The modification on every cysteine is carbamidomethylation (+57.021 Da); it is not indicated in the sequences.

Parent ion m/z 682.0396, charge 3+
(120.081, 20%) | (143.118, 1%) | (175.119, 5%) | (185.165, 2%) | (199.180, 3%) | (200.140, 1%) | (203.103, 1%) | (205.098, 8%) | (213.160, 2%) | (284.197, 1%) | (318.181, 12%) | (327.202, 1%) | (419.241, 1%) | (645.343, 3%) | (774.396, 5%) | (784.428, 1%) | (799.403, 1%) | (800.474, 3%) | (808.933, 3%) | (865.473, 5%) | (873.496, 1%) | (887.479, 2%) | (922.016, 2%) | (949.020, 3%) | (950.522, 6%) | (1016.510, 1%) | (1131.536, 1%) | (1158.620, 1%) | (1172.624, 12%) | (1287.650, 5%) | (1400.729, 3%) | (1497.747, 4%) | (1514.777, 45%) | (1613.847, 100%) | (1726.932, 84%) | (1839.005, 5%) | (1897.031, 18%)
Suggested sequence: FGIIVNLDELEEEVLRR
Match confidence: 99%
Calculated monoisotopic mass: 2043.1001 Da
Mass error: -1.5 ppm
Share of listed intensity explained: 87%
Backbone bonds with an ion: 9 of 16
Source protein: AT05261p (CG31652, Q58CJ1)
Residues: 1584-1600
Organism: Drosophila melanogaster
Measured neutral mass: 2043.097 Da
Peak annotations: immonium F 120.081; y1 175.119; int(IV-CO) 185.165; b2 205.098; int(IV) 213.160; int(GII) 284.197; b3 318.181; int(IVN) 327.202; y6-NH3 784.428; y16^2 949.020; y9 1172.624; y10 1287.650; y11 1400.729; y12-NH3 1497.747; y12 1514.777; y13 1613.847; y14 1726.932; y16 1897.031

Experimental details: The sample originates from Drosophila melanogaster. Sample details: strain: w1118; material: sperm from seminal vesicles; time: 7 days old; medium: cornmeal medium. The enzyme used for digestion was trypsin. Acquisition was done on Q Exactive.